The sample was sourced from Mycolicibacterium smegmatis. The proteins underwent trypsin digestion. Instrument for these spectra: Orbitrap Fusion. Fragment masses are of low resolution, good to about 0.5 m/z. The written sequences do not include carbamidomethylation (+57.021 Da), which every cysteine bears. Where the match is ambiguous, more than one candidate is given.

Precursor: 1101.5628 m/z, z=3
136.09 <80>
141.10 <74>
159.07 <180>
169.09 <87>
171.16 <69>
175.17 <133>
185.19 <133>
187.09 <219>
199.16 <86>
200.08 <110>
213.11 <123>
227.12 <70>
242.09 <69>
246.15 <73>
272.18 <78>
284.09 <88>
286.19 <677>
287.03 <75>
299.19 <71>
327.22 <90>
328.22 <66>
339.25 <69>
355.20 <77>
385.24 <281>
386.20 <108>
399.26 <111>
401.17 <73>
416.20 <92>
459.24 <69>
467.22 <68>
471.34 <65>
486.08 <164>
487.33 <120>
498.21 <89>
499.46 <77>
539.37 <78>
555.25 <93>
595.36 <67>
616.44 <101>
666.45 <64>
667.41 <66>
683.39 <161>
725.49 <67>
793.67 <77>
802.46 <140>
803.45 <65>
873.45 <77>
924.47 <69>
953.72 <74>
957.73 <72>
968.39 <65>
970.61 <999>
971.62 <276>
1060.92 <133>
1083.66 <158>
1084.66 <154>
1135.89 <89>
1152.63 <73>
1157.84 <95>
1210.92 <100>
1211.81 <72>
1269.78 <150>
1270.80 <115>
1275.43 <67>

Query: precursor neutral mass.
In daltons, 3301.667, from (m/z − 1.00728) × 3.

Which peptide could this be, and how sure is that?
DAVVLNAAGAMVAHAGLASDAQWLPAWEAGLAR, 99%

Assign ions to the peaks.
159.07 (Imm-W) | 169.09 (b2-18) | 175.17 (y1) | 187.09 (b2) | 246.15 (y2) | 286.19 (b3) | 385.24 (b4) | 399.26 (y4-17) | 416.20 (y4) | 486.08 (y9^2) | 487.33 (y5) | 498.21 (b5) | 595.36 (b6-17) | 616.44 (y6) | 666.45 (b7-17) | 683.39 (b7) | 802.46 (y7) | 803.45 (y7 13C) | 873.45 (y8) | 953.72 (b21^2) | 970.61 (y9) | 971.62 (y9 13C) | 1060.92 (y20^2) | 1083.66 (y10) | 1269.78 (y11) | 1270.80 (y11 13C) | 1275.43 (y25^2)

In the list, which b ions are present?
b2, b3, b4, b5, b7 and b21.